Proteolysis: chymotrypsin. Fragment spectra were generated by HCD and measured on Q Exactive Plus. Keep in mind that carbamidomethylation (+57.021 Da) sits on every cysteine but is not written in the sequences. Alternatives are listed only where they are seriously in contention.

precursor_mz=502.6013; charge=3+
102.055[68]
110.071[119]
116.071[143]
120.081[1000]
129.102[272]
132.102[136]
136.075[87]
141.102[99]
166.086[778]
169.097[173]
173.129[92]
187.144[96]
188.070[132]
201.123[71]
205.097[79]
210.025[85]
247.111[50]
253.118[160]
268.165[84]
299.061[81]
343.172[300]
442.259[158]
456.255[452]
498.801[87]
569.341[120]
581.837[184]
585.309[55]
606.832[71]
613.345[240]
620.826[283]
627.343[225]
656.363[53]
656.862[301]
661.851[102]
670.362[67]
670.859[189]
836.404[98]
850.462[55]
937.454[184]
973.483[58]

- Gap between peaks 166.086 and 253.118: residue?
  Peak-to-peak difference 87.032; matches serine (S), residue mass 87.032.

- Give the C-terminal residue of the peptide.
  F = phenylalanine.

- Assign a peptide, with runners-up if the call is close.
  RADIITGRLPCSF
ID confidence: very strong, 99%
Next best: none in contention

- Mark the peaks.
  120.081 Imm-F, 166.086 y1, 253.118 y2, 343.172 b3, 442.259 b8++, 456.255 b4, 498.801 b9++, 569.341 b5, 627.343 b11++, 661.851 b12-H2O++, 670.859 b12++, 836.404 y7, 937.454 y8

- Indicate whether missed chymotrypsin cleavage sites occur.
  The peptide contains none.